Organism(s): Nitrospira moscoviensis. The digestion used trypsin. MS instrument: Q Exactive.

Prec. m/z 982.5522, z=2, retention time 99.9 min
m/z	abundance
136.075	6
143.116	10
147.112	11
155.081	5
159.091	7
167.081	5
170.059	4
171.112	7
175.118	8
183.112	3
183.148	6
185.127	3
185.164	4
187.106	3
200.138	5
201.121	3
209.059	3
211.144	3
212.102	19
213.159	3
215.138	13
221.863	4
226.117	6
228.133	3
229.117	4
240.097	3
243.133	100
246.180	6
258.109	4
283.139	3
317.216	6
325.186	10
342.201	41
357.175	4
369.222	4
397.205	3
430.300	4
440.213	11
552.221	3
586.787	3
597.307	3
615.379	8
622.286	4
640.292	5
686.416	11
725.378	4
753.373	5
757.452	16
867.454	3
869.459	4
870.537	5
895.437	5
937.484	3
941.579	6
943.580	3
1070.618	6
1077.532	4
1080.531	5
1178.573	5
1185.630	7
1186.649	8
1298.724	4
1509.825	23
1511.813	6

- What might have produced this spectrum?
  LEVLPNLDEALAAGQLAVK
Match confidence: near certain, 99%
Not ruled out: none in contention

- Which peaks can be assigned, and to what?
  b2 = 243.133 | b3 = 342.201 | y15 = 1509.825 | int PN = 212.102 | y8 = 757.452 | a2 = 215.138 | y1 = 147.112 | y7 = 686.416 | int PNLD = 440.213 | int AV-CO = 143.116 | int LPN = 325.186 | y6 = 615.379 | y12 = 1185.630 | int AV = 171.112 | y3 = 317.216 | y11 = 1070.618 | y10 = 941.579 | int LP-CO = 183.148 | y2 = 246.180 | int NL-CO = 200.138 | int PNLDEA = 640.292 | y9 = 870.537 | y13 = 1298.724 | y4 = 430.300 | int VL-CO = 185.164 | int EV = 229.117 | b10-NH3 = 1077.532 | int VL = 213.159 | int LP = 211.144 | int AL = 185.127 | int NL = 228.133 | int EV-CO = 201.121